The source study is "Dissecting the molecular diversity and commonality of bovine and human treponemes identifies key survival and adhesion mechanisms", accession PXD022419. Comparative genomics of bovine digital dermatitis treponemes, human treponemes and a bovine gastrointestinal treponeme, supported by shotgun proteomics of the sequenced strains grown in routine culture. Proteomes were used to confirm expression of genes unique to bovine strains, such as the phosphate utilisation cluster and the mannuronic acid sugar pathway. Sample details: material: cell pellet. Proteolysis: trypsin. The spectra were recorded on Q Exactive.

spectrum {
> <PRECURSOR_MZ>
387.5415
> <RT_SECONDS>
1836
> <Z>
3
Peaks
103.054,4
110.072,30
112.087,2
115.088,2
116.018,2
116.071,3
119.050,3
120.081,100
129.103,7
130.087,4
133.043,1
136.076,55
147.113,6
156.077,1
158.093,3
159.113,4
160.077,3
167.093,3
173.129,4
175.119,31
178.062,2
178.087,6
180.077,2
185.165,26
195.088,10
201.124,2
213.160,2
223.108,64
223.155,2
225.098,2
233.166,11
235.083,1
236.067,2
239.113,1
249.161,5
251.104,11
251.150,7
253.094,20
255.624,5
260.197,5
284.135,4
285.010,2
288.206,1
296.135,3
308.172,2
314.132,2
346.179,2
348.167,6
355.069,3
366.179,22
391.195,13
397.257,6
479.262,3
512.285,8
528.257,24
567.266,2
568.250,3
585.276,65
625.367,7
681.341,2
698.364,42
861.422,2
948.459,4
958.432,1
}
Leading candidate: VLSYLGHTDR [99%]
PTMs: none
Molecular formula: C51H81N15O16
Monoisotopic mass: 1159.5986 Da
Precursor error: +3.5 ppm
Bonds covered: 7 of 9
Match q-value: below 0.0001
Assignments: 110.07: immonium H | 112.09: immonium R-NH3 | 136.08: immonium Y | 158.09: y1-NH3 | 167.09: internal-GH-CO | 173.13: internal-LS-CO | 175.12: y1 | 185.17: a2 | 195.09: internal-GH | 201.12: internal-LS | 213.16: b2 | 223.11: internal-SY-CO | 239.11: internal-HT | 251.10: internal-SY | 255.62: y4-H2O(2+) | 284.14: y5-H2O(2+) | 296.14: internal-GHT | 308.17: internal-LGH | 391.20: y3 | 528.26: y4 | 567.27: y5-H2O | 568.25: y5-NH3 | 585.28: y5 | 681.34: y6-NH3 | 698.36: y6 | 861.42: y7 | 948.46: y8